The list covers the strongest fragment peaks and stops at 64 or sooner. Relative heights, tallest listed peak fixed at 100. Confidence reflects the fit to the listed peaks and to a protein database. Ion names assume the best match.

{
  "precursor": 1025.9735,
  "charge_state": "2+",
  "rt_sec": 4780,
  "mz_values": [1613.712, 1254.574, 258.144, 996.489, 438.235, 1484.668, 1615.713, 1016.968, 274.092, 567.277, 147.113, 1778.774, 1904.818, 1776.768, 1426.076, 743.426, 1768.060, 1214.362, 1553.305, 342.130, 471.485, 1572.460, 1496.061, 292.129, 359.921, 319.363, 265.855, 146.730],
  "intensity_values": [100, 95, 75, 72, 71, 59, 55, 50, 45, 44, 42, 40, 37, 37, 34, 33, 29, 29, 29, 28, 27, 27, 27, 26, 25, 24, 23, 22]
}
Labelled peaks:
y_1 +K: 147.113
y_3 +YQ: 438.235
y_4 +E: 567.277
b_8: 996.489
b_10 +EE: 1254.574
b_12 +TE: 1484.668
b_13 +E: 1613.712
b_14 +Y: 1776.768
b_15 +Q: 1904.818
y_2-NH3: 258.144
parent-H2O²⁺: 1016.968
int. YQ: 292.129
Proposed peptide: (pyro)-QLMQQRLDEETEEYQK
Probability correct: 0.90
Modified residues: cyclisation to pyroglutamate on the N-terminus | Elemental formula: C86H135N23O33S | Calculated mass: 2049.9313 Da | Error: +0.5 ppm | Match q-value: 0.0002 | Measured neutral mass: 2049.932 Da | Order not shown by the fragments: Q1-D8, T11-E12

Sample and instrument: Sample organism: Sparus aurata. The sample: material: skin mucus; treatment: hypoxia. Proteolysis: trypsin. Recorded on Q Exactive.